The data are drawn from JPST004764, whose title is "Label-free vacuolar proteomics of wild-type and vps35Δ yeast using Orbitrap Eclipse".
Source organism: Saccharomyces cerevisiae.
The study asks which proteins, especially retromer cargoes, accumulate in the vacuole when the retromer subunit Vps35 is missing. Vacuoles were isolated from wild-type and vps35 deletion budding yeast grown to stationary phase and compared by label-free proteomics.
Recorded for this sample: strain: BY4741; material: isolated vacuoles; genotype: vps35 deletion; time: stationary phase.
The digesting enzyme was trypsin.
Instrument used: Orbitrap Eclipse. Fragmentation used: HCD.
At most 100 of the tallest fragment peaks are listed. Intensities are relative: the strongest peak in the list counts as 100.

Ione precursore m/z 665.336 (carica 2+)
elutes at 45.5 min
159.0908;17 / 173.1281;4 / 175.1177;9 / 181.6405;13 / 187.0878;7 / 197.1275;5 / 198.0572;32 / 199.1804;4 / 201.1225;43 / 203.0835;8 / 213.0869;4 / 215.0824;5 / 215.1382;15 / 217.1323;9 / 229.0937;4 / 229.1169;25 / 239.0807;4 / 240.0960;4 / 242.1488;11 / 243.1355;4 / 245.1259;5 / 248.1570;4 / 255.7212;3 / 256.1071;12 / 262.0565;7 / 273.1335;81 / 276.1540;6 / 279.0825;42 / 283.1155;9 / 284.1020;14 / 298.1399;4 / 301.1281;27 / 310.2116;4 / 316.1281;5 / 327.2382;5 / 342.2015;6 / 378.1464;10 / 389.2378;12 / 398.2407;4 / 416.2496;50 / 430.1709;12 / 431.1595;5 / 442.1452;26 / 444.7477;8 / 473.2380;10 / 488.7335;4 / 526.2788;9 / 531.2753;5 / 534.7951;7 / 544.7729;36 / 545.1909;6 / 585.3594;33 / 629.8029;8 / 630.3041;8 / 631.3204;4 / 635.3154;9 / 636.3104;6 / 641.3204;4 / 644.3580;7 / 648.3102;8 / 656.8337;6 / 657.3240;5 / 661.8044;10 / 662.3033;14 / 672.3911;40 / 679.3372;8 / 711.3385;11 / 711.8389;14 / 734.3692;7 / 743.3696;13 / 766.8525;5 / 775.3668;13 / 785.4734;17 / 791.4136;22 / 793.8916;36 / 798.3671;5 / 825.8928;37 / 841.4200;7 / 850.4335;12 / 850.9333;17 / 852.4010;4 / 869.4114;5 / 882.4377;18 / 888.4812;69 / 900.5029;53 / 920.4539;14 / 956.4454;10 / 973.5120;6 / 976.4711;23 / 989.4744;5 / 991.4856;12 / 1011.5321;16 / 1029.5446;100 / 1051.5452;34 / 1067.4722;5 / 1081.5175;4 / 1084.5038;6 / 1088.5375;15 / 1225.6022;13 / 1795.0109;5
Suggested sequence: NWEDISPVLEK
Posterior probability: 99%
Bond coverage: 7 of 10 | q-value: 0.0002 | Organism: Saccharomyces cerevisiae | Cleavage: one end was not made by the enzyme
Assignments: 276.1540 (y2), 389.2378 (y3), 585.3594 (y5), 672.3911 (y6), 785.4734 (y7), 900.5029 (y8), 1029.5446 (y9), 301.1281 (b2), 430.1709 (b3), 1011.5321 (y9-H2O), 283.1155 (b2-H2O), 284.1020 (b2-NH3), 273.1335 (a2), 310.2116 (internal-PVL), 342.2015 (internal-VLE), 159.0908 (W immonium)